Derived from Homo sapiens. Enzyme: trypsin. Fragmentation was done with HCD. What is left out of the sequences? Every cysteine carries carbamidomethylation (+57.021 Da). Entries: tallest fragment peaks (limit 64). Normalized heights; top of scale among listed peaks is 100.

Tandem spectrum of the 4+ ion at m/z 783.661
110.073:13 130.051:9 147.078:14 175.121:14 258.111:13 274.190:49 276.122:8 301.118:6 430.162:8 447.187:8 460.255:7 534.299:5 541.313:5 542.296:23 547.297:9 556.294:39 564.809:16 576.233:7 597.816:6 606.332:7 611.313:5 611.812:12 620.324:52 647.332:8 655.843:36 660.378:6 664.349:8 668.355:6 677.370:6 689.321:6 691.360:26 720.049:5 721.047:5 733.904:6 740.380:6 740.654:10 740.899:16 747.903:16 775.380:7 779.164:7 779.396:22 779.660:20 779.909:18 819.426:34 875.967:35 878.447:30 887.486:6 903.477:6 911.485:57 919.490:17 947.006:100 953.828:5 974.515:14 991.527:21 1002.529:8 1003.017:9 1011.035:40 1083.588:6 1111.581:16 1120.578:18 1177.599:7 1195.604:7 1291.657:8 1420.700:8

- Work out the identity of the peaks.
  {"175.121": "y(1) +R", "274.190": "y(2) +V", "460.255": "y(4) +GE", "660.378": "y(6) +SL", "919.490": "y(9) +GTT", "1195.604": "y(11) +FE", "819.426": "y(15)²⁺", "875.967": "y(16)²⁺ +I", "911.485": "y(17)²⁺ +A", "947.006": "y(18)²⁺ +A", "1011.035": "y(19)²⁺ +Q", "720.049": "y(20)³⁺ +H", "740.654": "y(27)⁴⁺", "541.313": "b(5)", "887.486": "b(8) +KSM", "974.515": "b(9) +S", "1111.581": "b(10) +H", "556.294": "b(10)²⁺", "620.324": "b(11)²⁺ +Q", "655.843": "b(12)²⁺ +A", "691.360": "b(13)²⁺ +A", "747.903": "b(14)²⁺ +I", "1177.599": "y(11)-H2O", "1002.529": "y(19)-NH3²⁺", "611.313": "b(11)-H2O²⁺", "611.812": "b(11)-NH3²⁺", "647.332": "b(12)-NH3²⁺", "1083.588": "a(10)", "779.164": "p-H2O⁴⁺", "110.073": "imm H", "740.899": "y(27)⁴⁺+i"}

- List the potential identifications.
  1) GDIVRKSMSHQAAIASQRFEGTTSLGEVR [confident]